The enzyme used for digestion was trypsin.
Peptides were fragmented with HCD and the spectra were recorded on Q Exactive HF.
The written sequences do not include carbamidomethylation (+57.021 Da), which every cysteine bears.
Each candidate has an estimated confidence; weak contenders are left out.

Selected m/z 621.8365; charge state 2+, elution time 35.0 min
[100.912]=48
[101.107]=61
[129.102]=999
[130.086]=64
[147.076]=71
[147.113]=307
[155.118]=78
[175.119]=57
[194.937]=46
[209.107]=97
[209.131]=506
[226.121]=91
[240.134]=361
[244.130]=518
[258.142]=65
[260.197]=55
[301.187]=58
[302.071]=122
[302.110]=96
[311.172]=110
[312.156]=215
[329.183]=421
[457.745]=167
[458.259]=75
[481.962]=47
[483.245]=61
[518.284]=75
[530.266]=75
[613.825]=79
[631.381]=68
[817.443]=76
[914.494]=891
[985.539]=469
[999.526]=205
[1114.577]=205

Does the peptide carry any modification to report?
None to report.

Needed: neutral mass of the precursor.
1241.658 Da. Working: subtract the proton mass 1.00728 from the m/z, then multiply by 2.

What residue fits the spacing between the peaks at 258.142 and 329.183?
They sit 71.041 apart, and that matches alanine (A) (residue mass 71.037).

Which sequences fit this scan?
KEAPGELGNSIK (confident)

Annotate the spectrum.
a1 101.107, y1-H2O 129.102, y1-NH3 130.086, y1 147.113, internal APG 226.121, b2-H2O 240.134, b2 258.142, y2 260.197, a3 301.187, b3-H2O 311.172, b3-NH3 312.156, b3 329.183, y9(2+) 457.745, b10-H2O(2+) 483.245, y5 518.284, y6 631.381, y8 817.443, y9 914.494, y10 985.539, y11 1114.577